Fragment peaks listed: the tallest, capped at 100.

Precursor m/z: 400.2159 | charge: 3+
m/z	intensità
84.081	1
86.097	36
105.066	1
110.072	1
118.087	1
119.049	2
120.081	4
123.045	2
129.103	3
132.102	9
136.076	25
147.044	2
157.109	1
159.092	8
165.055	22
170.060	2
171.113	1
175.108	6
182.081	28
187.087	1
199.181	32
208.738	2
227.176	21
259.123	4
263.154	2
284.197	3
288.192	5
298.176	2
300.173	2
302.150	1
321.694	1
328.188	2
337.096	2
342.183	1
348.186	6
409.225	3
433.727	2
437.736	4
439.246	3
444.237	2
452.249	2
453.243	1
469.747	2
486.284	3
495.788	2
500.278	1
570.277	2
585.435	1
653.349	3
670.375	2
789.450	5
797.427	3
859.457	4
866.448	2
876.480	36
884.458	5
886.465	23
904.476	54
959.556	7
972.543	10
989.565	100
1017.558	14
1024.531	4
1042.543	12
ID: RQASRAFSLY, 0.99
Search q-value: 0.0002; Taxon: Homo sapiens; Observed mass: 1197.626 Da; Stretches of unproven order: Q2-R5
Peak annotations: 86.097 -> immonium L/I, 120.081 -> immonium F, 136.076 -> immonium Y, 182.081 -> y1, 300.173 -> b5^2, 348.186 -> y9^3, 409.225 -> b7^2, 500.278 -> b9-18^2, 653.349 -> b6-17, 670.375 -> b6, 876.480 -> a8, 886.465 -> b8-18, 904.476 -> b8, 989.565 -> a9, 1017.558 -> b9, 1024.531 -> y9-18

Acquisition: Sample origin: Homo sapiens. Survey of the MHC class I immunopeptidome of primary high-grade serous ovarian cancer tumors to find tumor-specific antigens, including those from non-exonic and aberrantly expressed sequences. Each tumor was analysed separately, with some tumors injected twice; there are no treatment or control groups. A protease was not used on the sample before the peptides were measured. Instrument of acquisition: Q Exactive HF.